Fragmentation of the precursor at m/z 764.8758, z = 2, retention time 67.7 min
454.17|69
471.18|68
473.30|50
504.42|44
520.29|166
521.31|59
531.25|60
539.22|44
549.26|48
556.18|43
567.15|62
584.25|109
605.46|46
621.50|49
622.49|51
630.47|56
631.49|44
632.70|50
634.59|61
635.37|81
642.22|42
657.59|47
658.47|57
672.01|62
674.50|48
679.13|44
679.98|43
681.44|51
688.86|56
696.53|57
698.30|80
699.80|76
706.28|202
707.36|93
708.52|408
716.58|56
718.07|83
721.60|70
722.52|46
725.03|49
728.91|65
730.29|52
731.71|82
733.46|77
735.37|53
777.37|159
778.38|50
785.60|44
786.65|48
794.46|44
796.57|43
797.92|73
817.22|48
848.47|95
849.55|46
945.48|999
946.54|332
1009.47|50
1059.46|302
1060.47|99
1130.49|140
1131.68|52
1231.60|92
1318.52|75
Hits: {"LPSTANPAAADMVDR": "very strong"}
Mods: none | Chemical formula: C63H105N19O23S | Calculated monoisotopic mass: 1527.7351 Da | Precursor mass error: +1.2 ppm | Share of listed intensity explained: 62% | Cleavages seen: 11 of 14 | Stretches of unproven order: M12-R15
Matched peaks: 520.29 is y4, 635.37 is y5, 706.28 is y6, 777.37 is y7, 848.47 is y8, 945.48 is y9, 1059.46 is y10, 1130.49 is y11, 1231.60 is y12, 1318.52 is y13, 708.52 is y14^2, 584.25 is b6, 681.44 is b7, 1009.47 is b11, 567.15 is b6-17, 735.37 is b8-17, 521.31 is y4 M+1, 707.36 is y6 M+1, 778.38 is y7 M+1, 849.55 is y8 M+1, 946.54 is y9 M+1, 1060.47 is y10 M+1, 1131.68 is y11 M+1

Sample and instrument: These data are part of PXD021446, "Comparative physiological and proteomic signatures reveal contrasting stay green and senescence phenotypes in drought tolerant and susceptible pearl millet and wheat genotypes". Organisms in this study: Triticum aestivum and [Pennisetum] glaucum subsp. monodii. Sample details: extract: total protein, SDS-PAGE pre-fractionated, in-gel tryptic digest. enzyme=trypsin. Fragment spectra were generated by CID and measured on LTQ Orbitrap Elite. Low-resolution MS/MS; allow 0.5 m/z on fragment masses.